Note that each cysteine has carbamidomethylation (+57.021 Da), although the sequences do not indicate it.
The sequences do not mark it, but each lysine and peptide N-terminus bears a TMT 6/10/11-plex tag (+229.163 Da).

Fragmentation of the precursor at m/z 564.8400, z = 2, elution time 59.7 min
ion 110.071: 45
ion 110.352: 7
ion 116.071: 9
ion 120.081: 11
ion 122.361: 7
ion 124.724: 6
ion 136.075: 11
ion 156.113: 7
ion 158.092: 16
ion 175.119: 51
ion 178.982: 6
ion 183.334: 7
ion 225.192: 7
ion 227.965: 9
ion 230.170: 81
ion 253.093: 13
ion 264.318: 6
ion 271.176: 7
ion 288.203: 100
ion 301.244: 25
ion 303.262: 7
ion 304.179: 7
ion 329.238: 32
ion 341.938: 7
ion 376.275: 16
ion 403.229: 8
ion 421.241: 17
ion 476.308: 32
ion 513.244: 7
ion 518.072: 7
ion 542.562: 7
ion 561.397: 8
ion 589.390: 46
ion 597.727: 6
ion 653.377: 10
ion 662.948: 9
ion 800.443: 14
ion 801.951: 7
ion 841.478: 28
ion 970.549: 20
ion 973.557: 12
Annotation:
| m/z | ion |
|---|---|
| 110.071 | imm(H) |
| 120.081 | imm(F) |
| 158.092 | y1-17 |
| 175.119 | y1 |
| 230.170 | cleaved tag |
| 253.093 | int HD |
| 271.176 | y2-17 |
| 288.203 | y2 |
| 301.244 | a1 |
| 329.238 | b1 |
| 403.229 | y3 |
| 421.241 | b5^2 |
| 476.308 | b2 |
| 513.244 | int FLHD |
| 561.397 | a3 |
| 589.390 | b3 |
| 653.377 | y5 |
| 800.443 | y6 |
| 841.478 | b5 |
Candidate: VFLHDLR (confidence 0.99)
PTMs: only the fixed ones
Elemental formula: C50[13C]4H86N13[15N]O12
Calculated monoisotopic mass: 1127.6654 Da
Mass error: +0.0 ppm
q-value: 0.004
Source protein: mitogen-activated protein kinase kinase (lic, Q9U983)
Position in protein: 136-142
Species: Drosophila melanogaster
Neutral mass: 1127.665 Da
Residues whose order the peaks leave open: none

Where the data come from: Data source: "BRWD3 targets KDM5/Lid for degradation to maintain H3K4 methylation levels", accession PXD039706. The sample material stems from Drosophila melanogaster. The sample: material: embryos; time: 18-24 h after egg laying; extract: anti-HA immunoprecipitation; mixed conditions: BRWD3-HA IP and Oregon-R control IP, 3 replicates each. The proteins underwent trypsin digestion. Instrument used: Orbitrap Fusion. Fragmentation used: HCD.